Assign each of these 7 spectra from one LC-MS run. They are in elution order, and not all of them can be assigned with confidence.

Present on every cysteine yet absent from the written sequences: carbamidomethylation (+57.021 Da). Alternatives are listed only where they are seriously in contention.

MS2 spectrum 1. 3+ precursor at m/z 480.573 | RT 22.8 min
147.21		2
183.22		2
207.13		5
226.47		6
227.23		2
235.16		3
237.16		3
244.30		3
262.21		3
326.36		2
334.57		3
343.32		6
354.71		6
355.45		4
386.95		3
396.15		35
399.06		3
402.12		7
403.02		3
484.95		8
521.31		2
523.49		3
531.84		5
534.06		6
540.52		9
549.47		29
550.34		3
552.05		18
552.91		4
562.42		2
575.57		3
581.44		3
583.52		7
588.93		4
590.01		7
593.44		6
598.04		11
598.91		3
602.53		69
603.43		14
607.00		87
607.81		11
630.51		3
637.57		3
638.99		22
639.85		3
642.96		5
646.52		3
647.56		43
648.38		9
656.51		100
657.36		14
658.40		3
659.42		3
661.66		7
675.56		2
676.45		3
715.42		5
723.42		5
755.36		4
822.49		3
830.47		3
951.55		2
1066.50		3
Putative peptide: KVDEGRPHCVDK, probability 0.99
Fragment annotation:
147.21		2 "y(1)+"
183.22		2 "unassigned"
207.13		5 "unassigned"
226.47		6 "unassigned"
227.23		2 "unassigned"
235.16		3 "unassigned"
237.16		3 "unassigned"
244.30		3 "unassigned"
262.21		3 "y(2)+"
326.36		2 "unassigned"
334.57		3 "unassigned"
343.32		6 "unassigned"
354.71		6 "unassigned"
355.45		4 "unassigned"
386.95		3 "unassigned"
396.15		35 "unassigned"
399.06		3 "unassigned"
402.12		7 "unassigned"
403.02		3 "unassigned"
484.95		8 "y(8)++"
521.31		2 "y(4)+"
523.49		3 "unassigned"
531.84		5 "unassigned"
534.06		6 "unassigned"
540.52		9 "b(9)++ or y(9)-H2O++"
549.47		29 "y(9)++"
550.34		3 "unassigned"
552.05		18 "unassigned"
552.91		4 "unassigned"
562.42		2 "unassigned"
575.57		3 "unassigned"
581.44		3 "unassigned"
583.52		7 "unassigned"
588.93		4 "unassigned"
590.01		7 "b(10)++"
593.44		6 "unassigned"
598.04		11 "y(10)-H2O++"
598.91		3 "unassigned"
602.53		69 "unassigned"
603.43		14 "unassigned"
607.00		87 "y(10)++"
607.81		11 "unassigned"
630.51		3 "unassigned"
637.57		3 "unassigned"
638.99		22 "unassigned"
639.85		3 "unassigned"
642.96		5 "unassigned"
646.52		3 "unassigned"
647.56		43 "b(11)++"
648.38		9 "unassigned"
656.51		100 "y(11)++"
657.36		14 "unassigned"
658.40		3 "unassigned"
659.42		3 "unassigned"
661.66		7 "unassigned"
675.56		2 "unassigned"
676.45		3 "unassigned"
715.42		5 "unassigned"
723.42		5 "unassigned"
755.36		4 "y(6)+"
822.49		3 "unassigned"
830.47		3 "unassigned"
951.55		2 "unassigned"
1066.50		3 "unassigned"

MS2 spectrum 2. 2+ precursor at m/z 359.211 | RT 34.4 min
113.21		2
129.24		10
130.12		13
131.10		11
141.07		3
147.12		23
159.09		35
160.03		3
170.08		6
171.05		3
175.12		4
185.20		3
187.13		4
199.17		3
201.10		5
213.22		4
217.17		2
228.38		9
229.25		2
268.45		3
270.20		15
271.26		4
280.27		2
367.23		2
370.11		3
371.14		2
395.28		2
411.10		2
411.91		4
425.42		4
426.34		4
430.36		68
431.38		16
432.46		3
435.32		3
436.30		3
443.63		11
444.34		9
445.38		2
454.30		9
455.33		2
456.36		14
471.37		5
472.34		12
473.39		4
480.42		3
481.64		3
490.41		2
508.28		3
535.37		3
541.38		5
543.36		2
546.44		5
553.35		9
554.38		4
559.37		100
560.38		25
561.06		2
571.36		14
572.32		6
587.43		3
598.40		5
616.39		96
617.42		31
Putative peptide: TGEALVK, probability 0.80
Fragment annotation:
113.21		2 "unassigned"
129.24		10 "unassigned"
130.12		13 "y(1)-NH3+"
131.10		11 "unassigned"
141.07		3 "b(2)-H2O+"
147.12		23 "y(1)+"
159.09		35 "b(2)+"
160.03		3 "unassigned"
170.08		6 "unassigned"
171.05		3 "unassigned"
175.12		4 "unassigned"
185.20		3 "unassigned"
187.13		4 "unassigned"
199.17		3 "unassigned"
201.10		5 "unassigned"
213.22		4 "unassigned"
217.17		2 "unassigned"
228.38		9 "unassigned"
229.25		2 "unassigned"
268.45		3 "unassigned"
270.20		15 "b(3)-H2O+"
271.26		4 "unassigned"
280.27		2 "unassigned"
367.23		2 "unassigned"
370.11		3 "unassigned"
371.14		2 "unassigned"
395.28		2 "unassigned"
411.10		2 "unassigned"
411.91		4 "unassigned"
425.42		4 "unassigned"
426.34		4 "unassigned"
430.36		68 "y(4)+"
431.38		16 "y(4)+ M+1"
432.46		3 "unassigned"
435.32		3 "unassigned"
436.30		3 "unassigned"
443.63		11 "unassigned"
444.34		9 "unassigned"
445.38		2 "unassigned"
454.30		9 "b(5)-H2O+"
455.33		2 "b(5)-H2O+ M+1"
456.36		14 "unassigned"
471.37		5 "unassigned"
472.34		12 "b(5)+"
473.39		4 "b(5)+ M+1"
480.42		3 "unassigned"
481.64		3 "unassigned"
490.41		2 "unassigned"
508.28		3 "unassigned"
535.37		3 "unassigned"
541.38		5 "y(5)-H2O+"
543.36		2 "unassigned"
546.44		5 "unassigned"
553.35		9 "b(6)-H2O+"
554.38		4 "b(6)-H2O+ M+1"
559.37		100 "y(5)+"
560.38		25 "y(5)+ M+1"
561.06		2 "unassigned"
571.36		14 "b(6)+"
572.32		6 "b(6)+ M+1"
587.43		3 "unassigned"
598.40		5 "y(6)-H2O+"
616.39		96 "y(6)+"
617.42		31 "y(6)+ M+1"

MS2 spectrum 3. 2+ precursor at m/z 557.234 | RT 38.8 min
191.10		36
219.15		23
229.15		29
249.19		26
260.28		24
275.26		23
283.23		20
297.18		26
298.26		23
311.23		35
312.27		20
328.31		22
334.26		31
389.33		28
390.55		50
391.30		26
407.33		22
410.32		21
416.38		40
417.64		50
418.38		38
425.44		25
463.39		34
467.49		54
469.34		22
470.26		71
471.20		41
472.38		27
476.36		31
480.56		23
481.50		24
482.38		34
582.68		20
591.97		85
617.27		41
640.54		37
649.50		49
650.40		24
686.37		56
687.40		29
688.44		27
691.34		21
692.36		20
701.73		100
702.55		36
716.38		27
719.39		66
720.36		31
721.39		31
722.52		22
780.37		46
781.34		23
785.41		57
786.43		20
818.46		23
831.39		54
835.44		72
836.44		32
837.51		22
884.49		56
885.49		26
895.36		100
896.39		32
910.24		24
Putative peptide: AFDYM(+15.99)HEGK, probability 0.70
Fragment annotation:
191.10		36 "a(2)+"
219.15		23 "b(2)+"
229.15		29 "unassigned"
249.19		26 "unassigned"
260.28		24 "unassigned"
275.26		23 "unassigned"
283.23		20 "unassigned"
297.18		26 "unassigned"
298.26		23 "unassigned"
311.23		35 "unassigned"
312.27		20 "unassigned"
328.31		22 "unassigned"
334.26		31 "b(3)+"
389.33		28 "unassigned"
390.55		50 "unassigned"
391.30		26 "unassigned"
407.33		22 "unassigned"
410.32		21 "unassigned"
416.38		40 "unassigned"
417.64		50 "unassigned"
418.38		38 "unassigned"
425.44		25 "unassigned"
463.39		34 "unassigned"
467.49		54 "unassigned"
469.34		22 "unassigned"
470.26		71 "y(4)+"
471.20		41 "unassigned"
472.38		27 "unassigned"
476.36		31 "unassigned"
480.56		23 "unassigned"
481.50		24 "unassigned"
482.38		34 "unassigned"
582.68		20 "unassigned"
591.97		85 "unassigned"
617.27		41 "y(5)+"
640.54		37 "unassigned"
649.50		49 "unassigned"
650.40		24 "unassigned"
686.37		56 "unassigned"
687.40		29 "unassigned"
688.44		27 "unassigned"
691.34		21 "unassigned"
692.36		20 "unassigned"
701.73		100 "unassigned"
702.55		36 "unassigned"
716.38		27 "unassigned"
719.39		66 "unassigned"
720.36		31 "unassigned"
721.39		31 "unassigned"
722.52		22 "unassigned"
780.37		46 "y(6)+"
781.34		23 "unassigned"
785.41		57 "unassigned"
786.43		20 "unassigned"
818.46		23 "unassigned"
831.39		54 "unassigned"
835.44		72 "unassigned"
836.44		32 "unassigned"
837.51		22 "unassigned"
884.49		56 "unassigned"
885.49		26 "unassigned"
895.36		100 "y(7)+"
896.39		32 "y(7)+ M+1"
910.24		24 "b(7)+"

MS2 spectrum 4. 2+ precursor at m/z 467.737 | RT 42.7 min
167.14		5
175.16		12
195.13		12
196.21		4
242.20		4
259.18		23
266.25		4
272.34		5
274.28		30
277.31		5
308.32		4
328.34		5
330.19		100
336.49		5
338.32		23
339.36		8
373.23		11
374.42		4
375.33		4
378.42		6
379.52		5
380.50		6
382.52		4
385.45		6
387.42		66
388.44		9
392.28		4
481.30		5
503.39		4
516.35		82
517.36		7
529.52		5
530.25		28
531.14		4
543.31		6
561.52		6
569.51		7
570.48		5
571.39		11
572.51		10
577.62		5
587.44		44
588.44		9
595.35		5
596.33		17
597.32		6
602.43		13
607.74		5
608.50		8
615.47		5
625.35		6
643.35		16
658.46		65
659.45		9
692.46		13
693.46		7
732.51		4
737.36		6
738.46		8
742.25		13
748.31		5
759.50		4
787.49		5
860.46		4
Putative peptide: EM(+15.99)AAEIVR, probability 0.95
Fragment annotation:
167.14		5 "unassigned"
175.16		12 "y(1)+"
195.13		12 "unassigned"
196.21		4 "unassigned"
242.20		4 "unassigned"
259.18		23 "b(2)-H2O+"
266.25		4 "unassigned"
272.34		5 "unassigned"
274.28		30 "y(2)+"
277.31		5 "unassigned"
308.32		4 "unassigned"
328.34		5 "unassigned"
330.19		100 "b(3)-H2O+"
336.49		5 "unassigned"
338.32		23 "unassigned"
339.36		8 "unassigned"
373.23		11 "unassigned"
374.42		4 "unassigned"
375.33		4 "unassigned"
378.42		6 "unassigned"
379.52		5 "unassigned"
380.50		6 "unassigned"
382.52		4 "unassigned"
385.45		6 "unassigned"
387.42		66 "y(3)+"
388.44		9 "y(3)+ M+1"
392.28		4 "unassigned"
481.30		5 "unassigned"
503.39		4 "unassigned"
516.35		82 "y(4)+"
517.36		7 "y(4)+ M+1"
529.52		5 "unassigned"
530.25		28 "b(5)-H2O+"
531.14		4 "b(5)-H2O+ M+1"
543.31		6 "unassigned"
561.52		6 "unassigned"
569.51		7 "unassigned"
570.48		5 "unassigned"
571.39		11 "unassigned"
572.51		10 "unassigned"
577.62		5 "unassigned"
587.44		44 "y(5)+"
588.44		9 "y(5)+ M+1"
595.35		5 "unassigned"
596.33		17 "unassigned"
597.32		6 "unassigned"
602.43		13 "unassigned"
607.74		5 "unassigned"
608.50		8 "unassigned"
615.47		5 "unassigned"
625.35		6 "unassigned"
643.35		16 "b(6)-H2O+"
658.46		65 "y(6)+"
659.45		9 "y(6)+ M+1"
692.46		13 "unassigned"
693.46		7 "unassigned"
732.51		4 "unassigned"
737.36		6 "unassigned"
738.46		8 "unassigned"
742.25		13 "unassigned"
748.31		5 "unassigned"
759.50		4 "unassigned"
787.49		5 "y(7)-H2O+"
860.46		4 "unassigned"

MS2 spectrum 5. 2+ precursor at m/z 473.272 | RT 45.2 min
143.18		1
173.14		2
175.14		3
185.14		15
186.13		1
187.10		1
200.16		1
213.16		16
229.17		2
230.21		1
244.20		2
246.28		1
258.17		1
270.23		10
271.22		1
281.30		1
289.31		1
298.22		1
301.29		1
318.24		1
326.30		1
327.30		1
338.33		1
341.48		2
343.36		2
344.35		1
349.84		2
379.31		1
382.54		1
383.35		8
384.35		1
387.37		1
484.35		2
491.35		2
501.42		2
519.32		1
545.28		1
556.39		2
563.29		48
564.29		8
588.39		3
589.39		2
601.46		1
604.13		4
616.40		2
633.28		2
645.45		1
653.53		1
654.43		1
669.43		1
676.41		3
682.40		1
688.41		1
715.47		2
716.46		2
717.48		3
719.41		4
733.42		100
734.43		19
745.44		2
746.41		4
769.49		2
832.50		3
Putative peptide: IVGITGSNGK, probability 0.85; else VLGITGSNGK, probability 0.05
Different peptides fit this precursor.
Fragment annotation (best match):
143.18		1 "unassigned"
173.14		2 "unassigned"
175.14		3 "unassigned"
185.14		15 "a(2)+"
186.13		1 "unassigned"
187.10		1 "unassigned"
200.16		1 "unassigned"
213.16		16 "b(2)+"
229.17		2 "unassigned"
230.21		1 "unassigned"
244.20		2 "unassigned"
246.28		1 "unassigned"
258.17		1 "unassigned"
270.23		10 "b(3)+"
271.22		1 "unassigned"
281.30		1 "unassigned"
289.31		1 "unassigned"
298.22		1 "unassigned"
301.29		1 "unassigned"
318.24		1 "unassigned"
326.30		1 "unassigned"
327.30		1 "unassigned"
338.33		1 "unassigned"
341.48		2 "unassigned"
343.36		2 "unassigned"
344.35		1 "unassigned"
349.84		2 "unassigned"
379.31		1 "unassigned"
382.54		1 "unassigned"
383.35		8 "b(4)+"
384.35		1 "b(4)+ M+1"
387.37		1 "unassigned"
484.35		2 "unassigned"
491.35		2 "unassigned"
501.42		2 "unassigned"
519.32		1 "unassigned"
545.28		1 "unassigned"
556.39		2 "unassigned"
563.29		48 "y(6)+"
564.29		8 "y(6)+ M+1"
588.39		3 "unassigned"
589.39		2 "unassigned"
601.46		1 "unassigned"
604.13		4 "unassigned"
616.40		2 "unassigned"
633.28		2 "unassigned"
645.45		1 "unassigned"
653.53		1 "unassigned"
654.43		1 "unassigned"
669.43		1 "unassigned"
676.41		3 "y(7)+"
682.40		1 "unassigned"
688.41		1 "unassigned"
715.47		2 "y(8)-H2O+"
716.46		2 "y(8)-NH3+"
717.48		3 "unassigned"
719.41		4 "unassigned"
733.42		100 "y(8)+"
734.43		19 "y(8)+ M+1"
745.44		2 "unassigned"
746.41		4 "unassigned"
769.49		2 "unassigned"
832.50		3 "y(9)+"

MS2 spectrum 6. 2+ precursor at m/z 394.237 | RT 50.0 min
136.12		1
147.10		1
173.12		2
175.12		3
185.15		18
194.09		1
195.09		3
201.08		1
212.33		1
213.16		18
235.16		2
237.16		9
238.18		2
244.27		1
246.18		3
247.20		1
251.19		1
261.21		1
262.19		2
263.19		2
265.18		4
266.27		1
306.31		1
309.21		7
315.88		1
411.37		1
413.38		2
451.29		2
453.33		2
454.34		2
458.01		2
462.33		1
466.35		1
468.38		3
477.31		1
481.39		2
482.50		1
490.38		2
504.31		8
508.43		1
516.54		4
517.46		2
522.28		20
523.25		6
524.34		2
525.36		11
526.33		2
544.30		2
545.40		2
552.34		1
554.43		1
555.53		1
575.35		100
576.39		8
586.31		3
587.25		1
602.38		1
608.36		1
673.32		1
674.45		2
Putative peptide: LVAEISR, probability 0.75; else VLAEISR, probability 0.15
Different peptides fit this precursor.
Fragment annotation (best match):
136.12		1 "unassigned"
147.10		1 "unassigned"
173.12		2 "unassigned"
175.12		3 "y(1)+"
185.15		18 "a(2)+"
194.09		1 "unassigned"
195.09		3 "b(2)-H2O+"
201.08		1 "unassigned"
212.33		1 "unassigned"
213.16		18 "b(2)+"
235.16		2 "unassigned"
237.16		9 "unassigned"
238.18		2 "unassigned"
244.27		1 "unassigned"
246.18		3 "unassigned"
247.20		1 "unassigned"
251.19		1 "unassigned"
261.21		1 "unassigned"
262.19		2 "y(2)+"
263.19		2 "unassigned"
265.18		4 "unassigned"
266.27		1 "unassigned"
306.31		1 "unassigned"
309.21		7 "unassigned"
315.88		1 "unassigned"
411.37		1 "unassigned"
413.38		2 "b(4)+"
451.29		2 "unassigned"
453.33		2 "unassigned"
454.34		2 "unassigned"
458.01		2 "unassigned"
462.33		1 "unassigned"
466.35		1 "unassigned"
468.38		3 "unassigned"
477.31		1 "unassigned"
481.39		2 "unassigned"
482.50		1 "unassigned"
490.38		2 "unassigned"
504.31		8 "y(4)+"
508.43		1 "unassigned"
516.54		4 "unassigned"
517.46		2 "unassigned"
522.28		20 "unassigned"
523.25		6 "unassigned"
524.34		2 "unassigned"
525.36		11 "unassigned"
526.33		2 "unassigned"
544.30		2 "unassigned"
545.40		2 "unassigned"
552.34		1 "unassigned"
554.43		1 "unassigned"
555.53		1 "unassigned"
575.35		100 "y(5)+"
576.39		8 "y(5)+ M+1"
586.31		3 "unassigned"
587.25		1 "unassigned"
602.38		1 "unassigned"
608.36		1 "unassigned"
673.32		1 "unassigned"
674.45		2 "y(6)+"

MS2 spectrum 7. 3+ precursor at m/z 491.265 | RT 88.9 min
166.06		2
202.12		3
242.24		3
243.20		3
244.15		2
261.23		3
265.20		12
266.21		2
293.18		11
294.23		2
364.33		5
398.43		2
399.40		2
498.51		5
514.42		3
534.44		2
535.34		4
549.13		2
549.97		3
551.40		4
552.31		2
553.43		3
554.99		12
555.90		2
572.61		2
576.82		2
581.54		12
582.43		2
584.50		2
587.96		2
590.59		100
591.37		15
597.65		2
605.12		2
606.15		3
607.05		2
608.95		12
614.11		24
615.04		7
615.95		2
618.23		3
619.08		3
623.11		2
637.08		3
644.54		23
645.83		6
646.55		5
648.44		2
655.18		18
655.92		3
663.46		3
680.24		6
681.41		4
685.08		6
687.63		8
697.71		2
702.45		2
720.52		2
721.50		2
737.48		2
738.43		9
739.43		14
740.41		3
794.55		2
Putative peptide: YEAIFSILHHGGK, probability 0.80
Fragment annotation:
166.06		2 "unassigned"
202.12		3 "unassigned"
242.24		3 "unassigned"
243.20		3 "y(3)-H2O+"
244.15		2 "unassigned"
261.23		3 "y(3)+"
265.20		12 "a(2)+"
266.21		2 "unassigned"
293.18		11 "b(2)+"
294.23		2 "unassigned"
364.33		5 "b(3)+"
398.43		2 "unassigned"
399.40		2 "unassigned"
498.51		5 "y(9)++"
514.42		3 "unassigned"
534.44		2 "unassigned"
535.34		4 "y(5)+"
549.13		2 "unassigned"
549.97		3 "unassigned"
551.40		4 "unassigned"
552.31		2 "unassigned"
553.43		3 "unassigned"
554.99		12 "y(10)++"
555.90		2 "unassigned"
572.61		2 "unassigned"
576.82		2 "unassigned"
581.54		12 "y(11)-H2O++"
582.43		2 "unassigned"
584.50		2 "unassigned"
587.96		2 "unassigned"
590.59		100 "y(11)++"
591.37		15 "unassigned"
597.65		2 "unassigned"
605.12		2 "unassigned"
606.15		3 "unassigned"
607.05		2 "unassigned"
608.95		12 "unassigned"
614.11		24 "unassigned"
615.04		7 "unassigned"
615.95		2 "unassigned"
618.23		3 "unassigned"
619.08		3 "unassigned"
623.11		2 "unassigned"
637.08		3 "unassigned"
644.54		23 "unassigned"
645.83		6 "unassigned"
646.55		5 "unassigned"
648.44		2 "y(6)+"
655.18		18 "y(12)++"
655.92		3 "unassigned"
663.46		3 "b(12)++"
680.24		6 "unassigned"
681.41		4 "unassigned"
685.08		6 "unassigned"
687.63		8 "unassigned"
697.71		2 "unassigned"
702.45		2 "unassigned"
720.52		2 "unassigned"
721.50		2 "unassigned"
737.48		2 "unassigned"
738.43		9 "unassigned"
739.43		14 "unassigned"
740.41		3 "unassigned"
794.55		2 "unassigned"

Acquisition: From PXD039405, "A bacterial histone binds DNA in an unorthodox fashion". Sample details: organism: Bdellovibrio bacteriovorus; material: cells; extract: sucrose gradient top fraction (soluble cytosolic proteins); method: LTQ Orbitrap Velos, CID, 120 min stepped gradient. The proteins underwent trypsin digestion. The technique used to fragment the peptides was CID. Fragment masses are of low resolution, good to about 0.5 m/z.